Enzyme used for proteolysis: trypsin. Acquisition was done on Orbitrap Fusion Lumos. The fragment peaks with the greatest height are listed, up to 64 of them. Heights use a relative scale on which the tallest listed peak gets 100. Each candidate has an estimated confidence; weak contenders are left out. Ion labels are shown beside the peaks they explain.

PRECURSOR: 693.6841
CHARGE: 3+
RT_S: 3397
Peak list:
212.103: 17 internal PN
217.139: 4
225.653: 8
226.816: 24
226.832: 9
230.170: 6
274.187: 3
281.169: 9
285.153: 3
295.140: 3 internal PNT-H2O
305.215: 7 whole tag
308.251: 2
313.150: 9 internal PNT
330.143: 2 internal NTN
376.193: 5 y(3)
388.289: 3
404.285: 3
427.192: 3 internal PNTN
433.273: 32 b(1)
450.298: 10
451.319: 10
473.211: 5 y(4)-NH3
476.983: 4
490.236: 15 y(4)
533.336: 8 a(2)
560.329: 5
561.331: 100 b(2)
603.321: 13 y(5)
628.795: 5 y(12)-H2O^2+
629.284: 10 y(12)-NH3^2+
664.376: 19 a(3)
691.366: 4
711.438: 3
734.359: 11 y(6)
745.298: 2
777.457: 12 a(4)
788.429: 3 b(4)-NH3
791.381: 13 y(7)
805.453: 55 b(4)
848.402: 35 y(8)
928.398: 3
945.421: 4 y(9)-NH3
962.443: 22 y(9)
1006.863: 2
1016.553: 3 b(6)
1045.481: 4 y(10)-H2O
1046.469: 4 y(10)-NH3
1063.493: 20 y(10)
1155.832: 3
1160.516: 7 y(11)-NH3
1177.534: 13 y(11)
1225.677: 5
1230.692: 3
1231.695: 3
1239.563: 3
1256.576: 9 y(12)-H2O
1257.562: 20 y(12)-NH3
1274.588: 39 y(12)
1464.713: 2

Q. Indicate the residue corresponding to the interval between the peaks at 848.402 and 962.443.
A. Taking the difference yields 114.041, in agreement with asparagine (N), residue mass 114.043.

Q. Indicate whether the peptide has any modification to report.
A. Yes, it carries a TMTpro tag on the N-terminus.

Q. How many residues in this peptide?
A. 16 residues long.

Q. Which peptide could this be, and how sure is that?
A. [TMTpro]-QQMLPNTNGGMLNSNR, 99%

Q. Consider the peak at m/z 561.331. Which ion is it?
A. The m/z 561.331 peak is b(2), meaning the first 2 residues (QQ), charge 1+.

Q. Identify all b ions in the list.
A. b1, b2, b4 and b6.